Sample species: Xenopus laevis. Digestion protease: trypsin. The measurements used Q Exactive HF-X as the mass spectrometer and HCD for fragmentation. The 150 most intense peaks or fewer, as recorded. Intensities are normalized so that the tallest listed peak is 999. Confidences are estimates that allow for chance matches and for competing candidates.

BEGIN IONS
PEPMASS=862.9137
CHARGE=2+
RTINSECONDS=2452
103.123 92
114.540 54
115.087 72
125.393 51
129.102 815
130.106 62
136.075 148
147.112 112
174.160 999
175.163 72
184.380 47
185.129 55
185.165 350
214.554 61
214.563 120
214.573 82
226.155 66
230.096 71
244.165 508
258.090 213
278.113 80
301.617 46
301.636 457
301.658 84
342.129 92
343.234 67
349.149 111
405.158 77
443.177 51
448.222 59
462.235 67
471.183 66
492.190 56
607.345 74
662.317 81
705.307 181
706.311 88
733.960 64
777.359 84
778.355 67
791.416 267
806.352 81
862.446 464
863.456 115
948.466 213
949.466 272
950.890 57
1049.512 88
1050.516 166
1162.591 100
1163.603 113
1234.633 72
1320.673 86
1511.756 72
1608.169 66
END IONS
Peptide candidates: {"PC[Carbamidomethyl]FSALTPDETYVPK": "99%"}
Modifications: carbamidomethylation on C2
Elemental formula: C78H117N17O25S
Precursor error: +0.1 ppm
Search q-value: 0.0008
Protein match: Albumin (ALB, P02769)
Taxon: Bos taurus
Observed mass: 1723.813 Da
Order not fixed by the main ion series: P1-C2, P8-E10, T11-Y12
Explained peaks:
147.112,y1
244.165,y2
343.234,y3
607.345,y5
948.466,y8
1049.512,y9
1162.591,y10
1320.673,y12
258.090,b2
405.158,b3
492.190,b4
777.359,b7
129.102,y1-18
226.155,y2-18
230.096,a2
342.129,int PDE
443.177,int TPDE
705.307,int PDETYV
136.075,immonium Y
130.106,y1-18 iso1
706.311,int PDETYV iso1
778.355,b7 iso1
1163.603,y10 iso1